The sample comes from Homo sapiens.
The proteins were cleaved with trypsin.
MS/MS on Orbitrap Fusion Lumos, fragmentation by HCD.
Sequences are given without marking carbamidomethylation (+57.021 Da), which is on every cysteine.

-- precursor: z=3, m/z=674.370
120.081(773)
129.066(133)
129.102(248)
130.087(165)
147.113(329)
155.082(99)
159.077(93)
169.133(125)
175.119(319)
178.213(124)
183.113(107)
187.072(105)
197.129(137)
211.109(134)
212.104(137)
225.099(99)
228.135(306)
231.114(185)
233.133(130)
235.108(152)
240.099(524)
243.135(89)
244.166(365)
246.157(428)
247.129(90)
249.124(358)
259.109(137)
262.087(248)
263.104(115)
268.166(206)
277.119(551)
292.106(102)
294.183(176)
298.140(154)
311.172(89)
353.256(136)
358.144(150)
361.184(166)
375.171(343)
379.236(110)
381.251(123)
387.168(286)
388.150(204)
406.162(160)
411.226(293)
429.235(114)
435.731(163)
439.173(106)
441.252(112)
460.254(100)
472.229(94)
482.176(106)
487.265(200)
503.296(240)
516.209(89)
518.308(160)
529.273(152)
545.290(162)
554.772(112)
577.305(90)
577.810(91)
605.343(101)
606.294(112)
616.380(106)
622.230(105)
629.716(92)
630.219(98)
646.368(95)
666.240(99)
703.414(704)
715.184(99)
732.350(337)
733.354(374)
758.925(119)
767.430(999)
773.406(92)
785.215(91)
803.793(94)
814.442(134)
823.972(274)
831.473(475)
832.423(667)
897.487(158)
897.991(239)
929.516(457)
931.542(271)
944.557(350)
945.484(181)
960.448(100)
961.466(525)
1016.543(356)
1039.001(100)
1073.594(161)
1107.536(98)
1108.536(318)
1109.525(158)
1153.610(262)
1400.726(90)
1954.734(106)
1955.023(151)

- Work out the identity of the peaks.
  129.102 y1-H2O, 130.087 y1-NH3, 147.113 y1, 211.109 b2-NH3, 228.135 b2, 244.166 y2, 268.166 LPG internal, 311.172 b3-CH4SO, 358.144 b3-NH3, 375.171 b3, 381.251 LPGL internal, 429.235 y4-NH3, 518.308 PGLIH internal, 577.305 y10++, 577.810 y10++ isotope, 605.343 PGLIHS internal, 606.294 y5, 767.430 y14++, 823.972 y15++, 897.487 y16++, 897.991 y16++ isotope, 929.516 y8, 1016.543 y9, 1153.610 y10

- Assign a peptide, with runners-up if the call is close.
  LNM(+15.99)LPGLIHSPLICTTPK (prob. 0.99)

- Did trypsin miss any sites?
  Zero.

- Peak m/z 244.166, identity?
  The peak at m/z 244.166 is assigned to y2, which represents the last 2 residues (PK), charge 1+.